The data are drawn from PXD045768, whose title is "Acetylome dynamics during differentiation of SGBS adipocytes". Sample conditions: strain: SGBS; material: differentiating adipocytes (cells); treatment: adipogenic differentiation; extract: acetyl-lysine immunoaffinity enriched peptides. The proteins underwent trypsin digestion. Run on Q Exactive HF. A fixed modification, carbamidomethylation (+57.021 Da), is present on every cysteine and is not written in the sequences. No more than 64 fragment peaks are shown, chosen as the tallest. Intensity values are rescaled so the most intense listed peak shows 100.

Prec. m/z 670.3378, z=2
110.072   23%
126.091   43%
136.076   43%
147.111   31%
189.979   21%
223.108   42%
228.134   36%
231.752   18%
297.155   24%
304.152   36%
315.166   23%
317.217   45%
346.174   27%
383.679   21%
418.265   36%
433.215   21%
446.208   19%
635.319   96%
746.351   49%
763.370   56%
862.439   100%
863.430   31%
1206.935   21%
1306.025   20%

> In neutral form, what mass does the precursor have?
Computed: 1338.661 Da. Method: (m/z − 1.00728) × 2.

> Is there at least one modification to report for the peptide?
Yes, it bears acetylation on K11.

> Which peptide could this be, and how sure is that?
GGLSYVQGCTK(ac)K (confidence 95%)

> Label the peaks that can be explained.
126.091 imm K(ac)-NH3 | 136.076 imm Y | 147.111 y1 | 228.134 b3 | 297.155 b4-H2O | 315.166 b4 | 317.217 y2 | 418.265 y3 | 635.319 y5 | 746.351 y6-NH3 | 763.370 y6 | 862.439 y7

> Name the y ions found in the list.
y1, y2, y3, y5, y6 and y7.